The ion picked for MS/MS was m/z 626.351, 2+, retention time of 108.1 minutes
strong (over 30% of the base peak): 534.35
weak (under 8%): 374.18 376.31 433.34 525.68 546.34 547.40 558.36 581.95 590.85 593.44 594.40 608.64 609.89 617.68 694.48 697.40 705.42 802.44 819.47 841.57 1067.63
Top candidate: ALPEFFNGK[TMT6plex] - high
Modified residues: a TMT 6/10/11-plex tag on K9 | Chemical formula: C57[13C]4H91N12[15N]O15 | Monoisotopic mass: 1250.6862 Da | Share of listed intensity explained: 83% | Observed mass: 1250.687 Da | Stretches of unproven order: P3-E4
Fragment ions: 376.31: y1, 433.34: y2, 547.40: y3, 694.48: y4, 841.57: y5, 1067.63: y7, 534.35: y7^2, 590.85: y8^2, 558.36: b5, 705.42: b6, 819.47: b7, 802.44: b7-17

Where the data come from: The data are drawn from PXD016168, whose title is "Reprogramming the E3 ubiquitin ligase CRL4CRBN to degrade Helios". Species: Homo sapiens. Sample conditions: run type: fraction series; strain: Jurkat; material: cells; health: T-cell acute lymphoblastic leukemia cell line; time: 4 hours; tmt channels: vehicle (DMSO) x3, ALV1 1 µM, ALV2 1 µM; fraction: 15. The protease here was trypsin. Acquisition details: instrument Orbitrap Fusion Lumos, fragmentation CID. The fragment scans are low resolution (about ±0.5 m/z).